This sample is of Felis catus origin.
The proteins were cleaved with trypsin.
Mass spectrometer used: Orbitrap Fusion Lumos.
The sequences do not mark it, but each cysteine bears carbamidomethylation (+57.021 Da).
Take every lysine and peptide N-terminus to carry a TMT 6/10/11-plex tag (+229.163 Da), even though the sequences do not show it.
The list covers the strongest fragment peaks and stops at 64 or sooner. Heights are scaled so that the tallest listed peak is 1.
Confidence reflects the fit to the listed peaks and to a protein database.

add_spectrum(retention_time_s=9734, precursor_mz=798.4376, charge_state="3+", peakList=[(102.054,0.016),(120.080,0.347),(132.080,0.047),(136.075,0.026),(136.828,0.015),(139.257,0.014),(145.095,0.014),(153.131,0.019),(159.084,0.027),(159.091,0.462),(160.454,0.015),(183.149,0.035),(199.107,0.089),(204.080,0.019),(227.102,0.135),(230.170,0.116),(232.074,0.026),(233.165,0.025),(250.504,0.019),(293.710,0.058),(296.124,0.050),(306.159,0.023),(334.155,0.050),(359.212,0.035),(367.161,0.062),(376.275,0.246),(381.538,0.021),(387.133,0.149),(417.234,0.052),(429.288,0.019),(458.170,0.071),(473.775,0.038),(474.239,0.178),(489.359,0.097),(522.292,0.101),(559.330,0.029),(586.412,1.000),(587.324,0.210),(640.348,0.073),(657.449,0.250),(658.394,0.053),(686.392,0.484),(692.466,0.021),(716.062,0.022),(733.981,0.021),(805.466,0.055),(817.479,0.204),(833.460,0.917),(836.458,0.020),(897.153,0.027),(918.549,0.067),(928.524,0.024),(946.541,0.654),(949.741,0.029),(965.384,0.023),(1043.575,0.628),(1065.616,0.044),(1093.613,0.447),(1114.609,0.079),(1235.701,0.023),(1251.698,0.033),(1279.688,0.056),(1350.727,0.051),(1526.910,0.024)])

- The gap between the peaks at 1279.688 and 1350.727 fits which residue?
  The difference is 71.039, which corresponds to alanine (A), residue mass 71.037.

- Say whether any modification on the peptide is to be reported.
  Negative.

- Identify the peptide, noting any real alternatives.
  EDLVFIFWAPECAPLK [99%]

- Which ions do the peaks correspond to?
  376.275 y1, 489.359 y2, 586.412 y3, 293.710 y3++, 657.449 y4, 817.479 y5, 1043.575 y7, 522.292 y7++, 1114.609 y8, 359.212 b1, 474.239 b2, 587.324 b3, 686.392 b4, 833.460 b5, 946.541 b6, 1093.613 b7, 1279.688 b8, 1350.727 b9, 559.330 a3, 658.394 a4, 805.466 a5, 918.549 a6, 1065.616 a7, 1251.698 a8, 199.107 internal-PE-CO, 204.080 internal-CA-CO, 227.102 internal-PE, 232.074 internal-CA, 306.159 internal-FW-CO, 334.155 internal-FW, 387.133 internal-PEC, 458.170 internal-APEC, 102.054 immonium E, 120.080 immonium F, 159.091 immonium W, 230.170 cleaved tag

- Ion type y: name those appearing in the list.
  y1, y2, y3, y4, y5, y7 and y8.